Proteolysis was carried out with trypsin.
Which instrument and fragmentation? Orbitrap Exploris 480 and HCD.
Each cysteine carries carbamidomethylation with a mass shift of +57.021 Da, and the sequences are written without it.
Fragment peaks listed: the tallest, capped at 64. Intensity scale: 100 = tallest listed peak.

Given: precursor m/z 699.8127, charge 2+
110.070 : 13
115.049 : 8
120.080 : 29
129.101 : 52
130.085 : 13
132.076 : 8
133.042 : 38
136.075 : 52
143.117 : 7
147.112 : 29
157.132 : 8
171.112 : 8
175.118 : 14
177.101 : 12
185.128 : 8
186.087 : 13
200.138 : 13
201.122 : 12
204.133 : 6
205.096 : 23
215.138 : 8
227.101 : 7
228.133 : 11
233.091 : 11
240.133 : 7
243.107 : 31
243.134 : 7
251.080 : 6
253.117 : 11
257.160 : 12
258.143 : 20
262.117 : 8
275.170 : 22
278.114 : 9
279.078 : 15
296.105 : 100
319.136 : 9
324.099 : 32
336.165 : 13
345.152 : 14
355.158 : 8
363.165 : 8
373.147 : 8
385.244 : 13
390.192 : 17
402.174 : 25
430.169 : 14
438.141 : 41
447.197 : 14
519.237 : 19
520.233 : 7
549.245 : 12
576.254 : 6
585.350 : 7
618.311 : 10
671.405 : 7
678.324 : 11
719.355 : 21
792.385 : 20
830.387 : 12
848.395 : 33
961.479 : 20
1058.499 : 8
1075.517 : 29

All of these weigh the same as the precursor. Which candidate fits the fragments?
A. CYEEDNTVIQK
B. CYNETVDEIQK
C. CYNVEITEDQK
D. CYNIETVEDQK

D
In terms of matched b and y ions, the counts are 4 for A, 6 for B, 8 for C and 11 for D.

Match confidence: firm, 99%
Identified fragments: 129.101 y1-H2O; 130.085 y1-NH3; 133.042 a1; 136.075 Imm-Y; 147.112 y1; 200.138 internal-NI-CO; 201.122 internal-TV; 215.138 internal-IE-CO; 228.133 internal-NI; 243.134 internal-IE; 257.160 y2-H2O; 258.143 y2-NH3; 275.170 y2; 296.105 a2; 324.099 b2; 390.192 y3; 438.141 b3; 519.237 y4; 520.233 internal-YNIE; 618.311 y5; 719.355 y6; 830.387 y7-H2O; 848.395 y7; 961.479 y8; 1058.499 y9-NH3; 1075.517 y9